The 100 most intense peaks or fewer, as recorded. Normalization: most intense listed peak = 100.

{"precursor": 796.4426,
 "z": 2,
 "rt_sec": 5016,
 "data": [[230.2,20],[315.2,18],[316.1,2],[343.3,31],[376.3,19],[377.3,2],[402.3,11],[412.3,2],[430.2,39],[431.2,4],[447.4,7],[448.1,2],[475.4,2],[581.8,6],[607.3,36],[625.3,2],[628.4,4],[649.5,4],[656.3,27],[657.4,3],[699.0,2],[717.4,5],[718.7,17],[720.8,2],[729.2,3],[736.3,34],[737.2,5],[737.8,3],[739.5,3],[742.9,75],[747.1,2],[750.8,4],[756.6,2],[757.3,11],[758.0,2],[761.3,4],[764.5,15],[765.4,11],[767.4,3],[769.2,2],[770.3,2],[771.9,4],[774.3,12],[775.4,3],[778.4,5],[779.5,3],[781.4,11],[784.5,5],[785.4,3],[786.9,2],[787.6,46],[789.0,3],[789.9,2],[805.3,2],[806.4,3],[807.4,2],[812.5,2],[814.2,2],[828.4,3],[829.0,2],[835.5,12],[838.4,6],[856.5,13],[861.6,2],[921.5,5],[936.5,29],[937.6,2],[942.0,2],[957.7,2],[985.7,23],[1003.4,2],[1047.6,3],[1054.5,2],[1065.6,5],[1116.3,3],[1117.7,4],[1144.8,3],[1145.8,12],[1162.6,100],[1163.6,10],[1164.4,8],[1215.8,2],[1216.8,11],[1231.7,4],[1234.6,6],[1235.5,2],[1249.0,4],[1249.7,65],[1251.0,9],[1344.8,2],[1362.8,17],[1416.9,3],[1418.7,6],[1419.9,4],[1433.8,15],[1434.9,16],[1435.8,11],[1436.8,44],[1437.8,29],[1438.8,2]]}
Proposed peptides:
  (tmt)-LSPETVEC(cam)AK(tmt) (99%)
Mods: a TMT 6/10/11-plex tag on the N-terminus, carbamidomethylation on C8 and a TMT 6/10/11-plex tag on K10
Calculated monoisotopic mass: 1590.8693 Da
Precursor mass error: +0.9 ppm
Bond coverage: 9 of 9
Source protein: WASH complex subunit 4 (PAPYR_618, A0ABQ8UUT7)
Location: 970-979
Measured neutral mass: 1590.871 Da
Order taken from the database: none
Fragment ions: 376.3 y1+; 447.4 y2+; 607.3 y3+; 736.3 y4+; 835.5 y5+; 936.5 y6+; 1065.6 y7+; 1162.6 y8+; 581.8 y8++; 1249.7 y9+; 343.3 b1+; 430.2 b2+; 656.3 b4+; 757.3 b5+; 856.5 b6+; 985.7 b7+; 1216.8 b9+; 1047.6 y7-H2O+; 1231.7 y9-H2O+; 412.3 b2-H2O+; 739.5 b5-H2O+; 838.4 b6-H2O+; 315.2 a1+; 402.3 a2+; 628.4 a4+; 787.6 p-H2O++; 377.3 y1+ 13C; 431.2 b2+ 13C; 657.4 b4+ 13C; 737.2 y4+ 13C; 937.6 y6+ 13C; 1163.6 y8+ 13C

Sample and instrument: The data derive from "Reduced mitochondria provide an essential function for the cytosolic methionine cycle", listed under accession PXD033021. Taxonomy: Paratrimastix pyriformis. Sample conditions: material: cells; tmt channels: differential centrifugation subcellular fractions (LOPIT). Digestion protease: trypsin. The spectra come from Orbitrap Fusion, and fragmentation was by CID. Fragment tolerance: 0.5 m/z.